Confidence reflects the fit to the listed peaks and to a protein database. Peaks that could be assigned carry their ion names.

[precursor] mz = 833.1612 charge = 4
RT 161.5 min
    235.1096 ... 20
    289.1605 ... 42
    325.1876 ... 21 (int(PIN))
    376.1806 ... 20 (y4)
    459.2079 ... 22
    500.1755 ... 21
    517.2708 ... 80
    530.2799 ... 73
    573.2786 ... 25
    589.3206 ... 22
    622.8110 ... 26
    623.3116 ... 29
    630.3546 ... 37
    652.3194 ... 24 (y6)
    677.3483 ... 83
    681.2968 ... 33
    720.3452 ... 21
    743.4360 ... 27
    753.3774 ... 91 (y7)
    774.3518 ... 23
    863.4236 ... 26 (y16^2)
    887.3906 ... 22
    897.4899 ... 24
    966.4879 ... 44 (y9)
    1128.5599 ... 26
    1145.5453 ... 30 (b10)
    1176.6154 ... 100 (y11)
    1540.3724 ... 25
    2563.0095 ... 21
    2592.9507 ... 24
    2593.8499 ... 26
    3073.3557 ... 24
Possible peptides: {"VTAEQTSWELVC(+57.02)SLLGESYPINVTYIGDGK": "60%"}
Measured neutral mass: 3328.616 Da

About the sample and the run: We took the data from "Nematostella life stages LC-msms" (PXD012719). This one is from Nematostella vectensis. Proteins were digested with trypsin. Fragment spectra were generated by HCD and measured on Q Exactive.